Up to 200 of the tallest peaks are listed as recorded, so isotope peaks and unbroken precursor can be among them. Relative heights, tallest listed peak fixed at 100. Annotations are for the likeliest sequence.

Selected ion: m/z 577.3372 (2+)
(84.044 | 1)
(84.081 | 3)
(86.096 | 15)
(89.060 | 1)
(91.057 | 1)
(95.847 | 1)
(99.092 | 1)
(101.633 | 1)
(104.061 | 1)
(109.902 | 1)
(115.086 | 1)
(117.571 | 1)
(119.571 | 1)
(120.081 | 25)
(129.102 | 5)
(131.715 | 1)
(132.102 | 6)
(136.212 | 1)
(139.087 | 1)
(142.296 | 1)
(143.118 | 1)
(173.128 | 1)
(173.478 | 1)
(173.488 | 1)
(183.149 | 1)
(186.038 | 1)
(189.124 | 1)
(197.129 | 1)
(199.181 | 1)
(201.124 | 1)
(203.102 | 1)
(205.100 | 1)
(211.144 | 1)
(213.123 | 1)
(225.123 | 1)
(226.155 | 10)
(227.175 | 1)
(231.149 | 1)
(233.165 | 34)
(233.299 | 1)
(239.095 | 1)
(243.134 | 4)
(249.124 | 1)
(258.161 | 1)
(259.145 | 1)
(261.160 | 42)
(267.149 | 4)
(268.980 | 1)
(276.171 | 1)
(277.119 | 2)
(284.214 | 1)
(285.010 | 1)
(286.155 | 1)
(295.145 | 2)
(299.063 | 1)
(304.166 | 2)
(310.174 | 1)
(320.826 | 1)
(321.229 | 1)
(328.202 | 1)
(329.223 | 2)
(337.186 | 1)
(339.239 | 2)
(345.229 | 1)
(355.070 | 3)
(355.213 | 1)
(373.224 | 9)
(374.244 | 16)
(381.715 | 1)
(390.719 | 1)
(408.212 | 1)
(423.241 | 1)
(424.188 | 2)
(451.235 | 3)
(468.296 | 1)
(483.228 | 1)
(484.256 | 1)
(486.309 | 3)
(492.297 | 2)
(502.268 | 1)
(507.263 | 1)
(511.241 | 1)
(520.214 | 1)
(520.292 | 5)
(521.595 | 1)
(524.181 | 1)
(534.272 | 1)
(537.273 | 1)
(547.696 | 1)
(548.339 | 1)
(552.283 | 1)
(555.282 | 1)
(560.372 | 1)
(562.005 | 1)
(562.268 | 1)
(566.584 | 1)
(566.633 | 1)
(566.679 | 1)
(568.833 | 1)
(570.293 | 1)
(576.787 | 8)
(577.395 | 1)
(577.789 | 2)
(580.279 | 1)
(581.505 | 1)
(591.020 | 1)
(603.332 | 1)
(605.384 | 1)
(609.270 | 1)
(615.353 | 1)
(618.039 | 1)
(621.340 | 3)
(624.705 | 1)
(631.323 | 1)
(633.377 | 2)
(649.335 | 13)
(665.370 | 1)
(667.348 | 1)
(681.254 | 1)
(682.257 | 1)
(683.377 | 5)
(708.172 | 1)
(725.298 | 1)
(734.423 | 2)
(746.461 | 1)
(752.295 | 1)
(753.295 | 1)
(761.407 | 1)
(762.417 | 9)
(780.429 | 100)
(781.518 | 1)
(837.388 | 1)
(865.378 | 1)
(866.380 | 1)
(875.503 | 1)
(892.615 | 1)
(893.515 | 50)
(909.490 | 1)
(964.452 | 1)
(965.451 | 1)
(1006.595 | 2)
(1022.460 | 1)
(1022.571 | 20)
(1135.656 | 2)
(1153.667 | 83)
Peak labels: 132.102: y1 +L; 408.212: y3 +FE; 555.282: y4 +F; 683.377: y5 +K; 780.429: y6 +P; 390.719: y6++; 1006.595: y8 +LI; 261.160: b2 +FL; 374.244: b3 +I; 746.461: b6 +PKF; 1022.571: b8 +FE; 243.134: y2-H2O; 537.273: y4-H2O; 665.370: y5-H2O; 762.417: y6-H2O; 381.715: y6-H2O++; 233.165: a2; 1153.667: prec; 183.149: IP-CO internal; 199.181: LI-CO internal; 211.144: IP internal; 226.155: PK internal; 227.175: LI internal; 249.124: FE-CO internal; 267.149: FF-CO internal; 276.171: KF internal; 277.119: FE internal; 295.145: FF internal; 339.239: IPK internal; 373.224: PKF internal; 423.241: KFF internal; 424.188: FFE internal; 486.309: IPKF internal; 520.292: PKFF internal; 552.283: KFFE internal; 649.335: PKFFE internal; 84.044: immonium E-H2O; 84.081: immonium K-NH3; 86.096: immonium L/I; 120.081: immonium F
Best hit: FLIPKFFEL
Chance of being right: 99%
Chemical formula: C61H88N10O12
Intensity explained: 77%
Cleavages seen: 7 of 8
From protein: Putative serine/threonine-protein phosphatase 4 regulatory subunit 1-like (PPP4R1L, Q9P1A2)
Organism: Homo sapiens
Precursor neutral mass: 1152.660 Da

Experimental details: The sample derives from Homo sapiens. No protease was used to prepare these peptides. The peptides were measured on Orbitrap Fusion.